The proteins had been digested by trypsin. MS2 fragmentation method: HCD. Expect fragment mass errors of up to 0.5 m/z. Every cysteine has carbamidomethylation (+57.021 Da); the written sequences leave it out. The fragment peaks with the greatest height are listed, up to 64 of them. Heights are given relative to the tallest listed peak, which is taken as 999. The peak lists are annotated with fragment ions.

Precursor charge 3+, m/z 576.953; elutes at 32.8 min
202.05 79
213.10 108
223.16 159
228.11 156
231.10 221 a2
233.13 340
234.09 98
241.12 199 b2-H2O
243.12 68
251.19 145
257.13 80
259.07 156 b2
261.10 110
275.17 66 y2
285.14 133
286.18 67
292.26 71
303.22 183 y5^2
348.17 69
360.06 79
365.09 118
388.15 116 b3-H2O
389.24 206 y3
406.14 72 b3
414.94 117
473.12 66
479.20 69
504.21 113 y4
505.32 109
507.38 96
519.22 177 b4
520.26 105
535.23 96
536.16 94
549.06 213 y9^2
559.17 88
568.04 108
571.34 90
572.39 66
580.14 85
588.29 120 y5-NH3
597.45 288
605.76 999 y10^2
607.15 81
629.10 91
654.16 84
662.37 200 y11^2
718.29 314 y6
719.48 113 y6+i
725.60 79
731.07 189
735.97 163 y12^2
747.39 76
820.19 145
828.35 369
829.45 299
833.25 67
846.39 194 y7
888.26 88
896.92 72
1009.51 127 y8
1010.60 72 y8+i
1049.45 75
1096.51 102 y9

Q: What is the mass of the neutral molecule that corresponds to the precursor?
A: 1727.837 Da [(m/z − 1.00728) × 3].

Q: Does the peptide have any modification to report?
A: No, there is none to report.

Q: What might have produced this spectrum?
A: EEFINSYQLTDNKK
Conf.: near certain, 99%

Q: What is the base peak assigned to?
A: What appears at m/z 605.76 is y10^2, namely the last 10 residues (NSYQLTDNKK), charge 2+.